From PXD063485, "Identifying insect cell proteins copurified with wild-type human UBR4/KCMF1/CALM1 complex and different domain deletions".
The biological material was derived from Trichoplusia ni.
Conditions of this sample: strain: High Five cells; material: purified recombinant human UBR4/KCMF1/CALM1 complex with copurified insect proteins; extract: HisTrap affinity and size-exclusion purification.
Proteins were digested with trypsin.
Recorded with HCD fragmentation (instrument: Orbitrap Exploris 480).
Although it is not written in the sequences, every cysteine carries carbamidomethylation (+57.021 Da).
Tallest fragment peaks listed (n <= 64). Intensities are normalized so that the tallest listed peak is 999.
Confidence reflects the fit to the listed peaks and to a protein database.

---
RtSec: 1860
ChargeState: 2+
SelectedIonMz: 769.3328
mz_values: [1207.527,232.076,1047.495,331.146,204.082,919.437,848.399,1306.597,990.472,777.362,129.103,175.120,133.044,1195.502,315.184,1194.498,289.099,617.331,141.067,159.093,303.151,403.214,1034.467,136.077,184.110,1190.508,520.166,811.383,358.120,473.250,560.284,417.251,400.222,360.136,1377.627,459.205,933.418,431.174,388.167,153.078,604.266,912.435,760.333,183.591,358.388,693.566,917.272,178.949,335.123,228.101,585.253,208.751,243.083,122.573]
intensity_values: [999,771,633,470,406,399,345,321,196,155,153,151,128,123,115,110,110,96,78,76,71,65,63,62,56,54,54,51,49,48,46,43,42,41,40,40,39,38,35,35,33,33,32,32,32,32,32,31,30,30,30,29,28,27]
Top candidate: CAVCGAAACAELER
Match probability: 99%
PTMs: only the fixed ones | Intensity explained: 77% | Backbone bonds with an ion: 11 of 13 | Protein: DNA replication licensing factor MCM4 (LOC113503128, A0A7E5WIZ7) | Organism: Trichoplusia ni | Neutral mass: 1536.651 Da
Explained peaks: 133.04 is a_1; 175.12 is y_1; 204.08 is a_2; 232.08 is b_2; 289.10 is int(CGA); 303.15 is a_3; 331.15 is b_3; 360.14 is int(CGAA); 388.17 is int(AVCG); 400.22 is y_3-NH3; 417.25 is y_3; 604.27 is y_11^2+; 617.33 is y_5; 760.33 is precursor-H2O^2+; 777.36 is y_6; 848.40 is y_7; 919.44 is y_8; 990.47 is y_9; 1047.50 is y_10; 1190.51 is y_11-NH3; 1207.53 is y_11; 1306.60 is y_12; 1377.63 is y_13